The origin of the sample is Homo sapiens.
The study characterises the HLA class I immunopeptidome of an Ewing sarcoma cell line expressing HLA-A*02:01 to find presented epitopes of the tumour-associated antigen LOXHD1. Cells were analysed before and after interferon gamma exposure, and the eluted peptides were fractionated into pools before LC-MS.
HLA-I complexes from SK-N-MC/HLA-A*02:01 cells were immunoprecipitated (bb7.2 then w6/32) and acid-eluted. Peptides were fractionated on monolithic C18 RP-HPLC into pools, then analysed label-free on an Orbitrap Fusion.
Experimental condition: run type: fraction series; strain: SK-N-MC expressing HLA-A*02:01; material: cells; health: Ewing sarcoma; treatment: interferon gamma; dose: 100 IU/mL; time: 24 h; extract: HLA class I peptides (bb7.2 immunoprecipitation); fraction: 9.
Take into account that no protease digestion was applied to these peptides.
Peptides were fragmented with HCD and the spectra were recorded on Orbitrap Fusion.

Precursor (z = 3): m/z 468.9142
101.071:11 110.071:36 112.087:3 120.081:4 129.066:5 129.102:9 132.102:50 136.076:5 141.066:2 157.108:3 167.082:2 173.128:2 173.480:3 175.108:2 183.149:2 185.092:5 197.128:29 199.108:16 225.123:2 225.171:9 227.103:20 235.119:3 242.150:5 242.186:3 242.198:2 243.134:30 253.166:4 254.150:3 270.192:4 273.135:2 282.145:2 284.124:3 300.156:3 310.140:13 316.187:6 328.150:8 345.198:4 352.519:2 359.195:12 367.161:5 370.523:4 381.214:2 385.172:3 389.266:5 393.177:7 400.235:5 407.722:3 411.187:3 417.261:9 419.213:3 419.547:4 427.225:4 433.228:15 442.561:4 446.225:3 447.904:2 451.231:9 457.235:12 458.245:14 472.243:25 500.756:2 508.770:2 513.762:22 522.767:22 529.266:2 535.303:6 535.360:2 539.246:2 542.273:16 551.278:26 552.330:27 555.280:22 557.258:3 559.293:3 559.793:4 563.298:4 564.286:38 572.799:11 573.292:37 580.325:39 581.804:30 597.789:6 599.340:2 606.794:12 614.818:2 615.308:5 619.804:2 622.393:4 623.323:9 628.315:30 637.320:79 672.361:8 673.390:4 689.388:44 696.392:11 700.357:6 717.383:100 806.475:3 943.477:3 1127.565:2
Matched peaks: 132.102 y1, 270.192 b2, 417.261 b3, 580.325 b4, 717.383 b5, 359.195 b5++, 407.722 b6++, 943.477 b7, 472.243 b7++, 522.767 b8++, 573.292 b9++, 637.320 b10++, 242.150 y2-H2O, 243.134 y2-NH3, 253.166 b2-NH3, 400.235 b3-NH3, 563.298 b4-NH3, 700.357 b5-NH3, 513.762 b8-H2O++, 1127.565 b9-H2O, 564.286 b9-H2O++, 628.315 b10-H2O++, 242.198 a2, 389.266 a3, 552.330 a4, 689.388 a5, 199.108 int(PE-CO), 227.103 int(PE), 235.119 int(HP), 310.140 int(PET-H2O), 328.150 int(PET), 557.258 int(PETTQ), 101.071 imm. Q, 110.071 imm. H, 112.087 imm. R-NH3, 120.081 imm. F, 136.076 imm. Y
Peptide call: RIFYHPETTQL - 99%
Modified residues: none | Theoretical neutral mass: 1403.7197 Da | Mass error: +0.7 ppm | Backbone bonds with an ion: 9 of 10 | Source protein: RNA-binding protein FXR1 (FXR1, P51114) | Location: 158-168 | Taxon: Homo sapiens | Precursor neutral mass: 1403.721 Da | Order not shown by the fragments: R1-I2